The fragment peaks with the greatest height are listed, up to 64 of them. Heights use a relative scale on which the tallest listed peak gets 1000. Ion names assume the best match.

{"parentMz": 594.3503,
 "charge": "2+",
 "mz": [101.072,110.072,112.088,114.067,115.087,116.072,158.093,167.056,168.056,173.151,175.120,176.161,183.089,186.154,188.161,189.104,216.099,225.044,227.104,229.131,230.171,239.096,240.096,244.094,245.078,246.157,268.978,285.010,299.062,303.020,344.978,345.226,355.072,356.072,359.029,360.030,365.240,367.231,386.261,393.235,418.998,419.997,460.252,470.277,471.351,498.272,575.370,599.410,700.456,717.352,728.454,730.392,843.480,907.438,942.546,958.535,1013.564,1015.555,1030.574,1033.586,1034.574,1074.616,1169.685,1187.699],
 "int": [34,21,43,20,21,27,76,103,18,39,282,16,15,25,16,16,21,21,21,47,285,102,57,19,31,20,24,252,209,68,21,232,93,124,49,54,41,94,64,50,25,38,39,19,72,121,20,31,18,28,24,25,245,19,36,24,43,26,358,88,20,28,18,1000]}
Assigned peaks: 101.072 [imm. Q], 112.088 [imm. R-NH3], 158.093 [y(1)-NH3], 175.120 [y(1)], 229.131 [y(2)-NH3], 230.171 [cleaved tag], 246.157 [y(2)], 345.226 [y(3)], 460.252 [y(4)], 471.351 [b(2)], 599.410 [b(3)], 700.456 [a(4)], 717.352 [y(6)], 728.454 [b(4)], 730.392 [K(tmt)QED internal], 843.480 [b(5)], 942.546 [b(6)], 1074.616 [y(7)], 1187.699 [parent]
Candidate sequences:
- LK(tmt)QEDVAR - secure
Chemical formula: C48[13C]4H91N14[15N]O16
Monoisotopic mass: 1186.6873 Da
Precursor error: -1.0 ppm
Organism: Cupriavidus necator
Observed mass: 1186.686 Da

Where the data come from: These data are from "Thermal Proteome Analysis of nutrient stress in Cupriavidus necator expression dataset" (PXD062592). The sample was sourced from Cupriavidus necator H16. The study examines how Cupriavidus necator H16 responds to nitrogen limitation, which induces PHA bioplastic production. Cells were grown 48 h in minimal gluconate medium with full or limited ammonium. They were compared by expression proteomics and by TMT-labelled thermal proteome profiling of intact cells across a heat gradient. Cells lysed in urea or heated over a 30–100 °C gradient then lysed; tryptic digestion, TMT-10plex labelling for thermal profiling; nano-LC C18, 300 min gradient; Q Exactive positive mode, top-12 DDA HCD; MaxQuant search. Proteins were subjected to digestion with trypsin. Mass spectrometer: Q Exactive. Note that fragments of known charge are reported as if singly charged.